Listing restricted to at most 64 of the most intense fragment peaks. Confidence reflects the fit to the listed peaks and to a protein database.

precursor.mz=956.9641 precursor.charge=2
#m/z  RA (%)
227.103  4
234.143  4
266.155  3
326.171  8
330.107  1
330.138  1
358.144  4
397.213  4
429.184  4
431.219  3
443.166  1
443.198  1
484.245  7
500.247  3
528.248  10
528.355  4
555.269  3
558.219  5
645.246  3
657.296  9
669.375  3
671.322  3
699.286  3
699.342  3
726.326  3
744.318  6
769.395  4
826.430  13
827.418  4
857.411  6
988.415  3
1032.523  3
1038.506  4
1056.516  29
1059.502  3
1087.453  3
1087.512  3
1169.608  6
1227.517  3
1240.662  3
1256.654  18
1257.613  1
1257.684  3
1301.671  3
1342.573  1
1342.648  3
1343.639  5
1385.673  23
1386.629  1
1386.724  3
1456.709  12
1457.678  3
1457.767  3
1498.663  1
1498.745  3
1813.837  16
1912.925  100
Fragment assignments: 234.143: y2 +SK, 397.213: y3 +Y, 484.245: y4 +S, 555.269: y5 +A, 769.395: y7 +TL, 826.430: y8 +G, 1056.516: y10 +TE, 1169.608: y11 +I, 1256.654: y12 +S, 1385.673: y13 +E, 1456.709: y14 +A, 1813.837: y17 +PEM, 326.171: b3 +VPE, 528.248: b5 +MA, 657.296: b6 +E, 744.318: b7 +S, 857.411: b8 +I, 1087.512: b10 +TE, 1038.506: y10-H2O, 726.326: b7-H2O, 1059.502: a10, 1912.925: p, 227.103: int. PE, 358.144: int. PEM, 558.219: int. PEMAE
What it could be: {"VPEMAESITEGTLASYSK": "99%"}
Theoretical neutral mass: 1911.9136 Da
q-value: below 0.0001

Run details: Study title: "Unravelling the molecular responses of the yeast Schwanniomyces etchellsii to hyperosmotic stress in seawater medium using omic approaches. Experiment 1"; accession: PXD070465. The sample: organism: Schwanniomyces etchellsii; strain: CECT 11406; material: yeast cells. The protein sample was treated with trypsin for digestion. Note that the instrument was TripleTOF 6600+.